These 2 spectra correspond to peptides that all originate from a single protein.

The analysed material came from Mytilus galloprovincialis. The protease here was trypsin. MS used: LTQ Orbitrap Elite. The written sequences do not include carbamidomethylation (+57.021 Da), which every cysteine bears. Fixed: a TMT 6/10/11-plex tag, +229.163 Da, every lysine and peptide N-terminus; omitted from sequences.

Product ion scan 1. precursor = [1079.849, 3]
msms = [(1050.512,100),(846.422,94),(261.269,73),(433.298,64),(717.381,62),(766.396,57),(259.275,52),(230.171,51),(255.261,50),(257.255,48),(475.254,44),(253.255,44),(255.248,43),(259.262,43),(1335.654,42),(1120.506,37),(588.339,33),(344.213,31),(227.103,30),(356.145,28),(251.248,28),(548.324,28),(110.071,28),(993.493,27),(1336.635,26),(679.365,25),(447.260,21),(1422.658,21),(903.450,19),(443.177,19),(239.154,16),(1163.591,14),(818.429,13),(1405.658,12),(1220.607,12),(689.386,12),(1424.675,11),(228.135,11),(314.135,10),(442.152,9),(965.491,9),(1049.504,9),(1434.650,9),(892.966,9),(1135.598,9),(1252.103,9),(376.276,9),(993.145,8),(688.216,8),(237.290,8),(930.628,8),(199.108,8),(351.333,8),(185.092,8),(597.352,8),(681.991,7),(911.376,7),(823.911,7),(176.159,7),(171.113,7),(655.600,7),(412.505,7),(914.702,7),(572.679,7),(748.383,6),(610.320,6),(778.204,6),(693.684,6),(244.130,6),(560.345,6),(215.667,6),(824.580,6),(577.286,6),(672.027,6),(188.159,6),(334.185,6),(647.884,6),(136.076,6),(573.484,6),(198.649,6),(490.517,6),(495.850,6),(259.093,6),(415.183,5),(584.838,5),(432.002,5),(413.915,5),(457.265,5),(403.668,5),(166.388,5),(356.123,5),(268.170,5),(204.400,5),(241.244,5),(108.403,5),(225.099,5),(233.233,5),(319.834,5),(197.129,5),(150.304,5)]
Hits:
- NMLEEFGLGDSPEEINIGCHSMDGK	99%
Assignments: 376.276 [y1]; 433.298 [y2]; 548.324 [y3]; 679.365 [y4]; 766.396 [y5]; 903.450 [y6]; 1120.506 [y8]; 344.213 [b1]; 475.254 [b2]; 588.339 [b3]; 717.381 [b4]; 846.422 [b5]; 993.493 [b6]; 1050.512 [b7]; 1163.591 [b8]; 1220.607 [b9]; 1335.654 [b10]; 748.383 [y5-H2O]; 1405.658 [b11-NH3]; 447.260 [a2]; 560.345 [a3]; 689.386 [a4]; 818.429 [a5]; 965.491 [a6]; 1135.598 [a8]; 171.113 [GL internal]; 185.092 [SP internal]; 199.108 [PE-CO internal]; 225.099 [HS internal]; 227.103 [PE internal]; 228.135 [IN internal]; 259.093 [EE internal]; 314.135 [SPE internal]; 356.145 [PEE internal]; 442.152 [GCHS internal]; 443.177 [SPEE internal]; 110.071 [imm(H)]; 230.171 [intact tag]

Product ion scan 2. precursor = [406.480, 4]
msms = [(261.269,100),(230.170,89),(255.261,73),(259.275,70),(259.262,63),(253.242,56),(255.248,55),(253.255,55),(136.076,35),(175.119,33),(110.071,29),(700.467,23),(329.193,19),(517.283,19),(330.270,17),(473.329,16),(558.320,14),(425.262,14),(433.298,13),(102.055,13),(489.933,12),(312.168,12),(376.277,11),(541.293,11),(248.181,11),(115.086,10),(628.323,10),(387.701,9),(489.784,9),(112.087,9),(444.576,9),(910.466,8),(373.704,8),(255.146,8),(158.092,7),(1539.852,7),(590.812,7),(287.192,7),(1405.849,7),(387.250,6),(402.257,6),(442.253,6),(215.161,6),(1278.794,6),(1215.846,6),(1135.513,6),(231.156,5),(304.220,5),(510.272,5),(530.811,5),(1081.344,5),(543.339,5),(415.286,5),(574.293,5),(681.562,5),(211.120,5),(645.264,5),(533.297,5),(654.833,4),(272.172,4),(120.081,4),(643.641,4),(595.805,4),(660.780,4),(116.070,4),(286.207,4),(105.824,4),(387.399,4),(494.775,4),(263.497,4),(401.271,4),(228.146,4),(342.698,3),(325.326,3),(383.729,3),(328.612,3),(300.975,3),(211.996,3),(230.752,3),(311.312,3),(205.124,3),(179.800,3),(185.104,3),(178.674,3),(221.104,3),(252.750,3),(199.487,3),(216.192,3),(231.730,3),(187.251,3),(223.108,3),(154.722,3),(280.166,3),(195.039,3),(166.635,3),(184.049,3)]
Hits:
- GRDSEYKGPR	99%
Assignments: 175.119 [y1]; 272.172 [y2]; 329.193 [y3]; 425.262 [y5^2+]; 489.784 [y6^2+]; 533.297 [y7^2+]; 590.812 [y8^2+]; 287.192 [b1]; 558.320 [b3]; 387.701 [b5^2+]; 158.092 [y1-NH3]; 255.146 [y2-NH3]; 312.168 [y3-NH3]; 541.293 [b3-NH3]; 628.323 [b4-NH3]; 102.055 [imm(E)]; 112.087 [imm(R-NH3)]; 136.076 [imm(Y)]; 230.170 [intact tag]

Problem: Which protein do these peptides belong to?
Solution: Protein disulfide-isomerase (MGAL_10B042352, A0A8B6BL85).

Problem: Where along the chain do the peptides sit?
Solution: GRDSEYKGPR (237-246), NMLEEFGLGDSPEEINIGCHSMDGK (433-457).

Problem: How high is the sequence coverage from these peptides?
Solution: A total of 35 of 617 residues (6%).